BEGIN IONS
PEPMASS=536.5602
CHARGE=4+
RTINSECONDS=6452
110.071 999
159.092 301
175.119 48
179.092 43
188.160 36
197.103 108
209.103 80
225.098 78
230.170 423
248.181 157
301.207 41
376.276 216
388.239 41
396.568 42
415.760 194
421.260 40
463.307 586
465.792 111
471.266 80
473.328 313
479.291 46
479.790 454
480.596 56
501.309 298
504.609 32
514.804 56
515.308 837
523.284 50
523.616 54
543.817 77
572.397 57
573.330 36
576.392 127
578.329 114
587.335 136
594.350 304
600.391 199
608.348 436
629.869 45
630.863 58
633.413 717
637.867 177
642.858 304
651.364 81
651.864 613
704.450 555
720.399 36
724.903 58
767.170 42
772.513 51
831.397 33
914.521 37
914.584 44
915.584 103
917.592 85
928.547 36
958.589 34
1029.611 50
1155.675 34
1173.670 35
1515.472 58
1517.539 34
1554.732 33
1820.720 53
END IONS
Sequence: [TMT6plex]-GK[TMT6plex]GEQAWSHAGISK[TMT6plex]
Confidence: confident
Mods: a TMT 6/10/11-plex tag on the N-terminus, a TMT 6/10/11-plex tag on K2 and a TMT 6/10/11-plex tag on K14
Elemental formula: C87[13C]12H158N23[15N]3O26
Calculated monoisotopic mass: 2142.2154 Da
Matched intensity: 69%
Bonds covered: 10 of 13
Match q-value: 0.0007
Protein's organism: Mus musculus
Observed mass: 2142.212 Da
Order not fixed by the main ion series: G1-E4
Fragment matches: 376.276: y1; 463.307: y2; 576.392: y3; 633.413: y4; 704.450: y5; 421.260: y6²⁺; 928.547: y7; 415.760: b4²⁺; 479.790: b5²⁺; 1029.611: b6; 515.308: b6²⁺; 608.348: b7²⁺; 651.864: b8²⁺; 720.399: b9²⁺; 480.596: b9³⁺; 523.284: b11³⁺; 642.858: b8-H2O²⁺; 197.103: int SH-CO; 209.103: int HA; 225.098: int SH; 110.071: imm. H; 159.092: imm. W; 230.170: tag ion; 523.616: b11³⁺+i

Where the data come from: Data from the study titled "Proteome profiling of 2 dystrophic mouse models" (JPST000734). Source species: Mus musculus. The sample: strain: C57BL/6 background; material: tibialis anterior muscle; health: mixed: healthy and Duchenne muscular dystrophy models; time: 16 weeks of age; multiplexed genotypes: wild type, mdx, mdx52 (3 mice each). Digest: trypsin. Measured on Q Exactive (HCD).